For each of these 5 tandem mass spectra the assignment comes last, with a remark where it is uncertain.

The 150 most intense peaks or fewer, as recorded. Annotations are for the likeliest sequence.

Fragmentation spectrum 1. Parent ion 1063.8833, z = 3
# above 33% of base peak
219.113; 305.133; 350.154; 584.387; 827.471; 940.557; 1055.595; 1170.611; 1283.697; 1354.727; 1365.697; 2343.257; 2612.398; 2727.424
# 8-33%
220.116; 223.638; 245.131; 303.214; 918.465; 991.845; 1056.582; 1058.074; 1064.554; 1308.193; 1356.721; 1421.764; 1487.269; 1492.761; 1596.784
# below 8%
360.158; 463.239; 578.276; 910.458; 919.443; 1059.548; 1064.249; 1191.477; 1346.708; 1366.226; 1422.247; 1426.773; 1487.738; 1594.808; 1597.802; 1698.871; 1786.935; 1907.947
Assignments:
303.214	y2 +KR
584.387	y5 +PAL
827.471	y7 +NE
940.557	y8 +L
1055.595	y9 +D
1170.611	y10 +D
1283.697	y11 +L
1354.727	y12 +A
2612.398	y24
2727.424	y25 +D
219.113	b2 +AF
350.154	b3 +M
463.239	b4 +I
1492.761	b13
918.465	b17++
245.131	int(MI)
360.158	int(MID)
220.116	b2 isotope
Best match: AFMIDGNVLDRLFTGNAALDDLNEPALKR [high, 90%]
Modified residues: none
Precursor neutral mass: 3188.628 Da

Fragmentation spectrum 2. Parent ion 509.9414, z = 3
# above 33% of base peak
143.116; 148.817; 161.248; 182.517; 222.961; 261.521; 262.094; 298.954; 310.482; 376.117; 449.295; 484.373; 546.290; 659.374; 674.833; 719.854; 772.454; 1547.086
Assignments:
546.290	y4
659.374	y5 +I
772.454	y6 +L
376.117	b3 +MED
Best match: MEDVIPALIEELR [high, 90%]
Modified residues: none
Precursor neutral mass: 1526.802 Da

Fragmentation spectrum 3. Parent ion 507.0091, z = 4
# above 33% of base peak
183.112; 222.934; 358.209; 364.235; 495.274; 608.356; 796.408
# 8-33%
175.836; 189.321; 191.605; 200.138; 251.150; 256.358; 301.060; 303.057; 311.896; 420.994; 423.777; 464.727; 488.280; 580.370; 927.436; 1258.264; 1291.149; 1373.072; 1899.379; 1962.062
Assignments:
488.280	y4
796.408	y7 +GNH
927.436	y8 +M
251.150	b2 +IH
364.235	b3 +L
495.274	b4 +M
608.356	b5 +L
Best match: IHLMLVGGNYMGNHELAR [high, 90%]
Modified residues: none
Precursor neutral mass: 2024.007 Da

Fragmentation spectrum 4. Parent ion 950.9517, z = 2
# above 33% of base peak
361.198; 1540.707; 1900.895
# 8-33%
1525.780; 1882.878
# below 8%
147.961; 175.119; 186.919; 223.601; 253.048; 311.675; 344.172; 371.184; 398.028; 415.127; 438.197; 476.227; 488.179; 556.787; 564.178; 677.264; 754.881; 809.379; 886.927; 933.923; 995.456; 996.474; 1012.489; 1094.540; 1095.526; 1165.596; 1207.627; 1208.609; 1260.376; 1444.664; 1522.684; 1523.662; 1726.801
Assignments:
175.119	y1 +R
361.198	y2 +W
476.227	y3 +D
1012.489	y7
1525.780	y12
564.178	b5
677.264	b6 +I
1540.707	b13
344.172	y2-NH3
809.379	y6-NH3
995.456	y7-NH3
754.881	y12-NH3++
415.127	b4-H2O
1522.684	b13-H2O
1900.895	prec
Best match: EMDGMIIVWGHRDWR [high, 90%]
Modified residues: none
Precursor neutral mass: 1899.889 Da

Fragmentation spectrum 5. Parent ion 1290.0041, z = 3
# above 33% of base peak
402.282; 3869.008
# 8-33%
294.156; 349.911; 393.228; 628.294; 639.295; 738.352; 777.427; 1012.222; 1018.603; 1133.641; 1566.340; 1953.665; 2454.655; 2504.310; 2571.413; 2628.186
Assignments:
402.282	y3 +VRK
777.427	y6 +PYD
1018.603	y8 +KL
1133.641	y9 +D
294.156	b3 +HGV
393.228	b4 +V
639.295	b6 +MD
738.352	b7 +V
Best match: HGVVMDVTSVEQAQIAEEAGAVAVMVLDKLPYDVRK [low, 60%]
Precursor neutral mass: 3866.990 Da

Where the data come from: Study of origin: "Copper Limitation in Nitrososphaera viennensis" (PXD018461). The sample was prepared from Nitrososphaera viennensis EN76. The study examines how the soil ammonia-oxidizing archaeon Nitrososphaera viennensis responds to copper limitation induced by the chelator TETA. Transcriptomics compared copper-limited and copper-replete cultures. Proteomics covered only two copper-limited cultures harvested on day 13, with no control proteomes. Enzyme: trypsin. Instrument = Q Exactive Plus. The software merged each recognised isotope cluster into one peak at charge 1.